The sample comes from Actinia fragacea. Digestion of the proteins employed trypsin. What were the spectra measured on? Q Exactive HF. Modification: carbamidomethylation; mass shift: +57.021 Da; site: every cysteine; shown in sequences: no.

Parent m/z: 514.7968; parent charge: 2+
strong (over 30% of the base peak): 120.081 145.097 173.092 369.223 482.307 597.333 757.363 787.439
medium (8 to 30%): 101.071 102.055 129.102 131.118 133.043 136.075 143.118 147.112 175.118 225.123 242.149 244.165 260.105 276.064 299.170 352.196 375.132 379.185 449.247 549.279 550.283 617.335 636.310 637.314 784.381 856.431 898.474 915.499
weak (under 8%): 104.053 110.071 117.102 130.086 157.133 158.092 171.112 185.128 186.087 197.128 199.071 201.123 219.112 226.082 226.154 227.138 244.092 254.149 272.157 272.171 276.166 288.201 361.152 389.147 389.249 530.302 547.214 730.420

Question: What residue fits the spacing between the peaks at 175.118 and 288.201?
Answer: The difference is 113.083, which corresponds to leucine or isoleucine (L/I), residue mass 113.084.

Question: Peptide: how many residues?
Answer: Its length is 9 residues.

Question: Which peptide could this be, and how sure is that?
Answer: IQGLSNQLR [0.99]

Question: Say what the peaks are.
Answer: 175.118 = y1, 288.201 = y2, 530.302 = y4, 617.335 = y5, 730.420 = y6, 787.439 = y7, 915.499 = y8, 242.149 = b2, 299.170 = b3, 158.092 = y1-17, 898.474 = y8-17, 449.247 = y8-18^2, 225.123 = b2-17, 101.071 = immonium Q
Apparently also in the isolation window: TAVCDIPPR (2+, m/z 514.76): 173.092 = b2, 272.171 = y2, 369.223 = y3, 482.307 = y4, 547.214 = b5, 597.333 = y5, 757.363 = y6, 856.431 = y7